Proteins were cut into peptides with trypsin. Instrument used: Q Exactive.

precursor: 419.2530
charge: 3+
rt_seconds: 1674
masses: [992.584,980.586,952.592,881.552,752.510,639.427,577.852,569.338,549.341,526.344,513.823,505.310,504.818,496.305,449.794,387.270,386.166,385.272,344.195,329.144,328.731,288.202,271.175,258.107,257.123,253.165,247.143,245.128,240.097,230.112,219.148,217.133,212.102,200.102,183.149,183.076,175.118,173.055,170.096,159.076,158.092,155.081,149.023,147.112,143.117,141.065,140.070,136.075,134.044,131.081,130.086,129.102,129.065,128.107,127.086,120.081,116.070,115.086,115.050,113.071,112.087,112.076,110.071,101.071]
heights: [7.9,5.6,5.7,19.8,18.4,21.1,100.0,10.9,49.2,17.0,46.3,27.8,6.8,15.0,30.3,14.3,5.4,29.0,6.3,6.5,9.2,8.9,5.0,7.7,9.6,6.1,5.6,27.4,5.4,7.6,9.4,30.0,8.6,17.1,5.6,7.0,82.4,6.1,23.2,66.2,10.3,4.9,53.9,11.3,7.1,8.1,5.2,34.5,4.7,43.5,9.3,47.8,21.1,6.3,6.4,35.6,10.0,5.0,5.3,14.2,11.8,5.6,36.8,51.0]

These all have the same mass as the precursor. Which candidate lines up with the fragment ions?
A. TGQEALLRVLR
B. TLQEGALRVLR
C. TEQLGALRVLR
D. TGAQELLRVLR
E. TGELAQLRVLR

Candidate D. b and y ions matched: 8 for A, 5 for B, 5 for C, 11 for D and 7 for E.

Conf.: very strong, 99%
Peak identities: 175.118 is y1, 288.202 is y2, 387.270 is y3, 328.731 is y5++, 385.272 is y6++, 449.794 is y7++, 513.823 is y8++, 549.341 is y9++, 577.852 is y10++, 159.076 is b2, 230.112 is b3, 158.092 is y1-NH3, 271.175 is y2-NH3, 526.344 is y4-NH3, 639.427 is y5-NH3, 752.510 is y6-NH3, 881.552 is y7-NH3, 504.818 is y8-H2O++, 505.310 is y8-NH3++, 569.338 is y10-NH3++, 141.065 is b2-H2O, 212.102 is b3-H2O, 131.081 is a2, 129.065 is internal GA, 200.102 is internal AQ, 240.097 is internal QE-H2O, 257.123 is internal GAQ, 258.107 is internal QE, 329.144 is internal AQE, 386.166 is internal GAQE, 101.071 is Q immonium, 112.087 is R-NH3 immonium